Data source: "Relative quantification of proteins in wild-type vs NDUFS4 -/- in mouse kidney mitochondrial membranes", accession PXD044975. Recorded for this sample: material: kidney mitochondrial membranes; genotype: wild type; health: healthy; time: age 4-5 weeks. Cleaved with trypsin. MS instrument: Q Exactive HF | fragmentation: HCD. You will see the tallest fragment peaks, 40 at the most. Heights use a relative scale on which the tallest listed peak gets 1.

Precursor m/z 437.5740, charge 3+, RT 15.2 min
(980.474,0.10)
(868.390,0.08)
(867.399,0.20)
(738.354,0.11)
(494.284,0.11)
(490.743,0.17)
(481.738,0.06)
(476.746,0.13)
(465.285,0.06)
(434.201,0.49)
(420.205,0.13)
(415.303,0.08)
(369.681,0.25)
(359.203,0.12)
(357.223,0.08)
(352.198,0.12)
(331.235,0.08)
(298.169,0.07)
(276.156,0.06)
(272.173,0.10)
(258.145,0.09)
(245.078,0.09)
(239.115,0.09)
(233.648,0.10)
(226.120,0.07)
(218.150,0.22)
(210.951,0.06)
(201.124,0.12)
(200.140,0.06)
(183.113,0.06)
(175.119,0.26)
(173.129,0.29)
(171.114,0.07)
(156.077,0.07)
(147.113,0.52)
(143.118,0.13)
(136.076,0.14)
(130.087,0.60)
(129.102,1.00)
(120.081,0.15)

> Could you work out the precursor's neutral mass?
(m/z − 1.00728) × 3 = 1309.700 Da.

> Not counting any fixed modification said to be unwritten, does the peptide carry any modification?
Nope.

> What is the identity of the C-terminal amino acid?
K, that is, lysine.

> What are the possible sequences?
SIRHEDELLAK
Certainty: 99%

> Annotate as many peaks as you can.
[(147.113, "y1+"), (218.150, "y2+"), (331.235, "y3+"), (201.124, "b2+"), (357.223, "b3+"), (494.284, "b4+"), (738.354, "b6+"), (369.681, "b6++"), (867.399, "b7+"), (434.201, "b7++"), (980.474, "b8+"), (490.743, "b8++"), (129.102, "y1-H2O+"), (130.087, "y1-NH3+"), (200.140, "y2-H2O+"), (183.113, "b2-H2O+"), (481.738, "b8-H2O++"), (173.129, "a2+"), (245.078, "internal ED")]

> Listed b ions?
b2, b3, b4, b6, b7 and b8.